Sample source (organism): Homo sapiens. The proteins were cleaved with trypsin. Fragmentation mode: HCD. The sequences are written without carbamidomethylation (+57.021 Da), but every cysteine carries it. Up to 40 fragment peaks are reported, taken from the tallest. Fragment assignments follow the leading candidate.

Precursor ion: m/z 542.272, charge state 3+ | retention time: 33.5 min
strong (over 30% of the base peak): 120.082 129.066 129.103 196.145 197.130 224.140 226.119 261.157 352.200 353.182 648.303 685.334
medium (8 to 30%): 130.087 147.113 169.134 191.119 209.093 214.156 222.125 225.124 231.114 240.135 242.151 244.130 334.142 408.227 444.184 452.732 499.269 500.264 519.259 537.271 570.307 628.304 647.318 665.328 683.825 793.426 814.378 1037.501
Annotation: y1-18 129.103 | b6-18 685.334 | immonium F 120.082 | b3-17 353.182 | b2-18 224.140 | y5-17 648.303 | b3-18 352.200 | y2 261.157 | y3 408.227 | y5 665.328 | y4 537.271 | a2 214.156 | y1 147.113 | b4-18 499.269 | y7-18^2 452.732 | b2-17 225.124 | y4-18 519.259 | y1-17 130.087 | b5-18 570.307 | y5-18 647.318 | y2-17 244.130 | y6 793.426 | y10^2 628.304 | b7-18 814.378 | y11-17^2 683.825 | b2 242.151 | y8 1037.501 | int(FAD) 334.142
Rank 1: QIQFADQ[+0.9840]KQEFNK
Estimated confidence: 99%
Modifications: deamidation on Q7
Bonds covered: 9 of 12
Source protein: Adenosylhomocysteinase 3 (AHCYL2, Q96HN2)
Residues: 122-134
Species: Homo sapiens